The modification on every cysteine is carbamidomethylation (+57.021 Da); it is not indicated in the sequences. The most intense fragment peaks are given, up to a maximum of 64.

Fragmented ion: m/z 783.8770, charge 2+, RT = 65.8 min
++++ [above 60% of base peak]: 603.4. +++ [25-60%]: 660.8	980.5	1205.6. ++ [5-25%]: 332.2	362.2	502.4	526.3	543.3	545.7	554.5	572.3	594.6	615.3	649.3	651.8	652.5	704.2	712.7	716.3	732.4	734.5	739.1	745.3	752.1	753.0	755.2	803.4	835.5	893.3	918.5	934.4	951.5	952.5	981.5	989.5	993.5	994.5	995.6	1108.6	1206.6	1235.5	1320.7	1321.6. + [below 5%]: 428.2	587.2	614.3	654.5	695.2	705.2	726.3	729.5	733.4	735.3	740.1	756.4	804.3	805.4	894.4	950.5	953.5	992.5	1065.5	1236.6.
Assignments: {"332.2": "y3", "362.2": "b3", "428.2": "y4-17", "502.4": "y5", "587.2": "b5", "594.6": "y11-18(2+)", "603.4": "y11(2+)", "649.3": "y6", "660.8": "y12(2+)", "893.3": "y8", "894.4": "y8 isotope", "918.5": "b8", "980.5": "y9", "981.5": "y9 isotope", "1065.5": "b9", "1108.6": "y10", "1205.6": "y11", "1206.6": "y11 isotope", "1235.5": "b11", "1236.6": "b11 isotope", "1320.7": "y12"}
Peptide: FVDPQSDEFGINAK (very strong, 99%)
PTMs: none
Molecular formula: C70H103N17O24
Monoisotopic mass: 1565.7362 Da
Mass error: +2.1 ppm
Share of listed intensity explained: 56%
Cleavages seen: 8 of 13
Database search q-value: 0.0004
Taxon: Mesomycoplasma hyopneumoniae

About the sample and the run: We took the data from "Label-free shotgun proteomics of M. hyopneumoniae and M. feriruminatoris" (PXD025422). The study's record names Mesomycoplasma hyopneumoniae 232 and Mycoplasma feriruminatoris. Conditions of this sample: strain: 232; material: cells; medium: Hayflick medium without glucose with 0.5% sodium pyruvate; time: 48 h growth. Protease used: trypsin. The fragmentation method was CID, and the measurements were made on LTQ Orbitrap Velos. Fragment masses are of low resolution, good to about 0.5 m/z.